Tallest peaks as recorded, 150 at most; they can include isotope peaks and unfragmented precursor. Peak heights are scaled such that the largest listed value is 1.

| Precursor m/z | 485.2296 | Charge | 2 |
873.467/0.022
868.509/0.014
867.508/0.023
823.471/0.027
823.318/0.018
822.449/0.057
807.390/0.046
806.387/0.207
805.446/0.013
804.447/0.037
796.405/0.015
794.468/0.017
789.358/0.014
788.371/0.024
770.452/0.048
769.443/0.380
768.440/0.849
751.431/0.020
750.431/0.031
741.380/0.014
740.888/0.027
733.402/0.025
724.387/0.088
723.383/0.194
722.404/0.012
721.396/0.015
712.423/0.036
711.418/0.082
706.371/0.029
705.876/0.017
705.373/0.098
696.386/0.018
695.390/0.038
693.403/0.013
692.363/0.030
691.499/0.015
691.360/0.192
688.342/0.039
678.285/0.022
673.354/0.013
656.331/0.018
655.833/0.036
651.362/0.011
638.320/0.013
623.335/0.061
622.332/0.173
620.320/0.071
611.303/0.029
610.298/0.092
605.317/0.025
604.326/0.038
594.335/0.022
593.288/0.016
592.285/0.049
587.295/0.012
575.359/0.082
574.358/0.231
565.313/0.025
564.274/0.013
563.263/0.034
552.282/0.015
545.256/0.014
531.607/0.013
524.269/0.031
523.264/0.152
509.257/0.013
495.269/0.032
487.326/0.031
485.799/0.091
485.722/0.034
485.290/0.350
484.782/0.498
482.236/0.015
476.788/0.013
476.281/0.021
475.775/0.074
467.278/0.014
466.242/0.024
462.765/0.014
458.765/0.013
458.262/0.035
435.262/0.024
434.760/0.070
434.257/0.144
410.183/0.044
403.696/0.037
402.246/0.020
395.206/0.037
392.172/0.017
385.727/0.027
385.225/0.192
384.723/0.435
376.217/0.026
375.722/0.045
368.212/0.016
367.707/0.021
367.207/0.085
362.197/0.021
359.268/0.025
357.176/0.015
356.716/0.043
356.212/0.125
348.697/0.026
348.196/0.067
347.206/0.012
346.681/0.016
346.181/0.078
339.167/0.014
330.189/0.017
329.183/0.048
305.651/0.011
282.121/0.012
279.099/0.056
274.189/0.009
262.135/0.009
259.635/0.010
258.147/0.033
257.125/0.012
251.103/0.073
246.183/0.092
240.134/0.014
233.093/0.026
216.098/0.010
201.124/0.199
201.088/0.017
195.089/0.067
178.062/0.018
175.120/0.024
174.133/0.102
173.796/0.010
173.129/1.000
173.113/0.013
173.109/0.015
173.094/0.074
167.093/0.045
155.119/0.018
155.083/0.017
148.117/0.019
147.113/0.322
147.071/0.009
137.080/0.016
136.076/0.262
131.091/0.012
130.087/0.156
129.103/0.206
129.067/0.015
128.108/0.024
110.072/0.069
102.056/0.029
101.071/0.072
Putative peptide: YDAGRMEK (very high)
Mods: none | Calculated monoisotopic mass: 968.4386 Da | Share of listed intensity explained: 19% | Backbone bonds with an ion: 5 of 7 | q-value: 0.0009 | Protein: ATP/GTP-binding site motif A (P-loop):HypB/UreG, nucleotide-binding:Hydrogenase accessory protein HypB (MMP1520, Q6LX33) | Position in protein: 74-81 | Taxon: Methanococcus maripaludis | Precursor neutral mass: 968.445 Da | Order taken from the database: G4-R5, M6-E7
Fragment ions: y1 at 147.113 | y5 at 620.320 | y6 at 691.360 | y6^2 at 346.181 | y7 at 806.387 | y7^2 at 403.696 | b2 at 279.099 | b5 at 563.263 | y1-H2O at 129.103 | y1-NH3 at 130.087 | y2-H2O at 258.147 | y6-H2O at 673.354 | y7-H2O at 788.371 | y7-NH3 at 789.358 | a2 at 251.103 | Imm-E at 102.056 | Imm-Y at 136.076 | y1-NH3+i at 131.091 | Imm-Y+i at 137.080 | y1+i at 148.117 | y6^2+i at 346.681 | y6+i at 692.363 | y7+i at 807.390
Further peaks fit a co-eluting peptide: TVGHSQLVK (2+), giving b2 at 201.124 | y2 at 246.183 | y3 at 359.268 | b4 at 395.206 | b5 at 482.236 | y4 at 487.326 | y5 at 574.358 | b6 at 610.298 | y6 at 711.418 | b7 at 723.383 | y7 at 768.440 | b8 at 822.449 | y8 at 867.508

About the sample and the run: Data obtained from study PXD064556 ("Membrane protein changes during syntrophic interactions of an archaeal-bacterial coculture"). Species listed for the study: Nitratidesulfovibrio vulgaris str. Hildenborough and Methanococcus maripaludis S2. Sample details: material: whole cells; medium: CCMA medium, anaerobic, 37 °C; time: stationary phase. For digestion, trypsin was used. Run on Orbitrap Exploris 480, fragmented with HCD.